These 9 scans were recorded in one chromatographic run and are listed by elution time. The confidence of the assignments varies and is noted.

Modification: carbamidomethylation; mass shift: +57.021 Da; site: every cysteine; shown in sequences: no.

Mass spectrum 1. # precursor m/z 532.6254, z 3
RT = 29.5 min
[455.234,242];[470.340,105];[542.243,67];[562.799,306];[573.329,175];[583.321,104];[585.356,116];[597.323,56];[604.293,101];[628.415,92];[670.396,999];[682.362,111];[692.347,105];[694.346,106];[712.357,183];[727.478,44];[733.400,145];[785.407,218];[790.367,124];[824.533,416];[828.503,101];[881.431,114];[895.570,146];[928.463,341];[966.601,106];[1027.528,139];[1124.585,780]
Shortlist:
- TIEKPVE[Methyl]DPSELPK - 40%
Matched peaks:
b8-NH3^2	455.234
y10^2	562.799
y5	573.329
y12-H2O^2	682.362
y7	785.407
y8	928.463
y9	1027.528
y10	1124.585

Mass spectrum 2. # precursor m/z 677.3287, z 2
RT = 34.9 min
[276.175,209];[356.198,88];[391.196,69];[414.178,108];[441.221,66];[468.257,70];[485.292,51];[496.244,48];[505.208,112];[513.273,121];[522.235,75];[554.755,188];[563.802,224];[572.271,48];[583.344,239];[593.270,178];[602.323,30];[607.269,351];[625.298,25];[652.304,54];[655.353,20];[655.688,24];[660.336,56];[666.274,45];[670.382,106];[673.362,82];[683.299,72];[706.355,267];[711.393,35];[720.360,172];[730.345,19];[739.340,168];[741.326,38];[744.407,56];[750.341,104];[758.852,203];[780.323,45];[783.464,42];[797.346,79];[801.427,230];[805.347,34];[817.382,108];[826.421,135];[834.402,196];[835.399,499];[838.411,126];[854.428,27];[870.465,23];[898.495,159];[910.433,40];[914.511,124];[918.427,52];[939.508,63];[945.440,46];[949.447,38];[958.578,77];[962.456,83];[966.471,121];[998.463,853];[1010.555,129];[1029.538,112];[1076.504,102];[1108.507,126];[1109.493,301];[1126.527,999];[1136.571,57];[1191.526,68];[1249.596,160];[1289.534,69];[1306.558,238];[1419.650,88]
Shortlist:
- NIQYELAW[Dioxidation]ER - 85%
Matched peaks:
b3	356.198
y3-NH3	505.208
y3	522.235
y8-H2O^2	554.755
y4	593.270
y5	706.355
y6-H2O	817.382
y6	835.399
y7	998.463
y8-H2O	1108.507
y8-NH3	1109.493
y8	1126.527

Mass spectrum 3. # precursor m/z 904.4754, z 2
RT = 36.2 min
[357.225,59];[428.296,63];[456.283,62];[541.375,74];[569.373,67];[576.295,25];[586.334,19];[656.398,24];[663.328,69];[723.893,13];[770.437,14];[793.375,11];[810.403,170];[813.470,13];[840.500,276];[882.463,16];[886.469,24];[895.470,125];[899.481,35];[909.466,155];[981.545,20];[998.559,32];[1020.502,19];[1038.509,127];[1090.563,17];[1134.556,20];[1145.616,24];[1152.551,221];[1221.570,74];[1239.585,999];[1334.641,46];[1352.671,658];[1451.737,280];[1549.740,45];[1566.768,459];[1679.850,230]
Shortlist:
- KLDVISNEVFSNCLR[Methyl] - 85%
Matched peaks:
b4	456.283
a5	541.375
b5	569.373
y4	576.295
b6	656.398
y5	663.328
b7	770.437
y6-NH3	793.375
y6	810.403
b8-NH3	882.463
precursor-H2O^2	895.470
b8	899.481
y7	909.466
b9	998.559
y8-H2O	1020.502
y8	1038.509
b10	1145.616
y9	1152.551
y10-H2O	1221.570
y10	1239.585
y11	1352.671
y12	1451.737
y13-NH3	1549.740
y13	1566.768
y14	1679.850

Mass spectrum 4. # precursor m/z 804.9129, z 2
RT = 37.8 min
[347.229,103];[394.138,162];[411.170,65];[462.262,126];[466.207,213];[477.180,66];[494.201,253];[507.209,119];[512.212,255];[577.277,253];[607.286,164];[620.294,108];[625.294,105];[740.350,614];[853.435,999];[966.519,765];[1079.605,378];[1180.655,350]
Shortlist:
- TAQVQDLPFFDTVK - 55%
Matched peaks:
y3	347.229
y4	462.262
b6-H2O	625.294
b8	853.435
y8	966.519

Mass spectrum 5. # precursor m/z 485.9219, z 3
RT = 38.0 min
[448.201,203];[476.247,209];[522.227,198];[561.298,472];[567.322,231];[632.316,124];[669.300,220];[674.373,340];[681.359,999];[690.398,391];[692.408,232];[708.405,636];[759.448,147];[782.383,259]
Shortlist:
- PGTHEFLLLDEGK - 90%
Matched peaks:
y4	448.201
b5	522.227
y5	561.298
b6	669.300
y6	674.373
b7	782.383

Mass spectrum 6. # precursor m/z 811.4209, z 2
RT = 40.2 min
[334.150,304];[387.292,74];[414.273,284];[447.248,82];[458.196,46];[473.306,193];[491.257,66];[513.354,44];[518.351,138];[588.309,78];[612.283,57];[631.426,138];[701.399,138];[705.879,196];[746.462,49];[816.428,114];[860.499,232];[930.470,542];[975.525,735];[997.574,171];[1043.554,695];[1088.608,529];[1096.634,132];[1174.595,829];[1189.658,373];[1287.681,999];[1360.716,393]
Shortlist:
- M[Oxidation]SVLMINDIDAGLGR picked at isotope +1 - 90%
Matched peaks:
y6	588.309
y7	701.399
y8	816.428
y9	930.470
y10	1043.554
y11	1174.595
y12	1287.681

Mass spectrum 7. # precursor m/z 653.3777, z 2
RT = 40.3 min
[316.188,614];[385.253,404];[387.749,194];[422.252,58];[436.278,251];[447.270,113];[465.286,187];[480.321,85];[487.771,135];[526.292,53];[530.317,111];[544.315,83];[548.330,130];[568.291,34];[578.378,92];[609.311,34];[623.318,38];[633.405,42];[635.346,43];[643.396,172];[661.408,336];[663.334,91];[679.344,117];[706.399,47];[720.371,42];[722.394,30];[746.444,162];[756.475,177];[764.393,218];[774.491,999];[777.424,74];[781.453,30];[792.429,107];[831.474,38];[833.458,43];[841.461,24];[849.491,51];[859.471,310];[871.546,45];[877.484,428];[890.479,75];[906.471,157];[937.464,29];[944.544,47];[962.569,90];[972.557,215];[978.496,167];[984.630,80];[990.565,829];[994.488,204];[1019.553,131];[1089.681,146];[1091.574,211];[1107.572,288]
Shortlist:
- SEPVIHTLLPLS - 99%
Matched peaks:
y3	316.188
y8^2	447.270
IHTL internal	465.286
b5	526.292
b10^2	544.315
y6	643.396
PVIHTL internal	661.408
b6	663.334
b7	764.393
a8	849.491
b8-H2O	859.471
b8	877.484
a9	962.569
b9-H2O	972.557
b9	990.565
y10	1089.681

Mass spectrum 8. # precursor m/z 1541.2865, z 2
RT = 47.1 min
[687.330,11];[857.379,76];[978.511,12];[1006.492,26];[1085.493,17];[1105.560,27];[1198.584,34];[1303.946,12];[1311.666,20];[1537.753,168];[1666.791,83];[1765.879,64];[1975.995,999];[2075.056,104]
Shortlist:
- GTKLYQEADVP[Oxidation]GLYNLAMAIIDYRGHR picked at isotope +1 - 20%
- GTKLYQEADVPGLYN[Deamidated]LAM[Oxidation]AIIDYRGHR - 20%
- GTKLYQEADVPGLYNLAM[Oxidation]AIIDYRGHR picked at isotope +1 - 10%
- GTKLYQEADVPGLYNLAMAIIDYRGH[Oxidation]R picked at isotope +1 - 10%
Matched peaks under the best match:
b9	1006.492
b10	1105.560
y17	1975.995
y18	2075.056

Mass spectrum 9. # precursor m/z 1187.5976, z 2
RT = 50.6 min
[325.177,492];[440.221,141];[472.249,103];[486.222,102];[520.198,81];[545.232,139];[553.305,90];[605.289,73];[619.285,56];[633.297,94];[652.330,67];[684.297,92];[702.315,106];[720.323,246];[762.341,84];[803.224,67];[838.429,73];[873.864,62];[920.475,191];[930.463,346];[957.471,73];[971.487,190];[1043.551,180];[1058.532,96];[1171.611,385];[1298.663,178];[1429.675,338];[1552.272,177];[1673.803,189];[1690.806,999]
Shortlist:
- TPTADFSPILQFEQDPVQILD - 90%
Matched peaks:
b5	486.222
b6	633.297
b7-H2O	702.315
b7	720.323
b9	930.463
b10	1043.551
b11	1171.611
b15-NH3	1673.803
b15	1690.806

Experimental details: Organism(s): Arabidopsis thaliana. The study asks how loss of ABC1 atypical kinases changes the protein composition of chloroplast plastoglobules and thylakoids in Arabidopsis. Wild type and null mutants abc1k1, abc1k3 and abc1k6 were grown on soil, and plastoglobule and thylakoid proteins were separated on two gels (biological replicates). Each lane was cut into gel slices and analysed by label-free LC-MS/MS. Conditions of this sample: strain: Col-0; time: 2.5 weeks growth; medium: soil, 16 hour photoperiod. Protease for the digest: trypsin. Spectra were acquired on Q Exactive.